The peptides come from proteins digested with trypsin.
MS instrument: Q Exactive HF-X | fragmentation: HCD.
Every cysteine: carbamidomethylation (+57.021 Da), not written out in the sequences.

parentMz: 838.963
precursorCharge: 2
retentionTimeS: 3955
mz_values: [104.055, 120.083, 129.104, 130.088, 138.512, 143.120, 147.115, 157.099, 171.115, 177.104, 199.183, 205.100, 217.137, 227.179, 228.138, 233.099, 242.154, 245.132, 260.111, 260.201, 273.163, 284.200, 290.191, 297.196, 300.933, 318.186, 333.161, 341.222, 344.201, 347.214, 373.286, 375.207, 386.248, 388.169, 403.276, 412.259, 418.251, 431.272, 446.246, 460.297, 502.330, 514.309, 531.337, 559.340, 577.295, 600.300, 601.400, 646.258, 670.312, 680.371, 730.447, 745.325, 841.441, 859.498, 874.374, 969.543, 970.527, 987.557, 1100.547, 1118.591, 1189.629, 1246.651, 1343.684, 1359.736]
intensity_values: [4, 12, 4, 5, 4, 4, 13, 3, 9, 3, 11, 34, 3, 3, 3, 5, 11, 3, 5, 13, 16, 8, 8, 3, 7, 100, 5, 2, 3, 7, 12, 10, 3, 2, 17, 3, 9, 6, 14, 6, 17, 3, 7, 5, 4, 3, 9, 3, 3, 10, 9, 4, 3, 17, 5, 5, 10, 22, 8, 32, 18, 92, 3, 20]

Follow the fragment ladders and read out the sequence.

Precursor (2+) at m/z 838.963: neutral mass 1675.911 Da.

Reading from the C-terminal end, the y series starts at water plus a proton (19.018):
y1 147.115: +128.097 = K
y2 260.201: +113.086 = L/I
y3 373.286: +113.085 = L/I
y4 502.330: +129.044 = E
y5 601.400: +99.070 = V
y6 730.447: +129.047 = E
y8 987.557: +257.110 = a gap consistent with A + W, or E + Q
y9 1118.591: +131.034 = M
y10 1189.629: +71.038 = A
y11 1246.651: +57.022 = G
y12 1359.736: +113.085 = L/I
Final y -> MH+: 317.18 = an unread stretch

b-ion series, N-terminus onward, starting at 1.007 (a proton):
b2 205.100: +204.093 = a gap consistent with F + G
b3 318.186: +113.086 = L/I
b4 431.272: +113.086 = L/I

Putting the steps together: <gap 204.093>LLGAM<gap 257.110>EVELLK. This is not a full sequence. I and L are not distinguished.

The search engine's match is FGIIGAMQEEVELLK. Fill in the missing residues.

FG weighs 204.090, for the gap of 204.093.
QE weighs 257.101, for the gap of 257.110.
The whole peptide comes to 1675.885 Da, against 1675.911 measured.

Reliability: 0.99
Peak assignments: b3 = 318.19, y11 = 1246.65, b2 = 205.10, y9 = 1118.59, y8 = 987.56, y12 = 1359.74, y10 = 1189.63, a4 = 403.28, y4 = 502.33, y1 = 147.12, y2 = 260.20, y3 = 373.29, imm F = 120.08, internal IGA = 242.15, internal II-CO = 199.18, y12++ = 680.37, y8-NH3 = 970.53, internal GI = 171.12, y6 = 730.45, y5 = 601.40, a3 = 290.19, internal GII = 284.20, b4 = 431.27, y1-NH3 = 130.09, internal MQ = 260.11, y8-H2O = 969.54, y1-H2O = 129.10, internal GI-CO = 143.12, imm M = 104.06, internal II = 227.18, a2 = 177.10, internal GAMQ = 388.17, internal GIIG = 341.22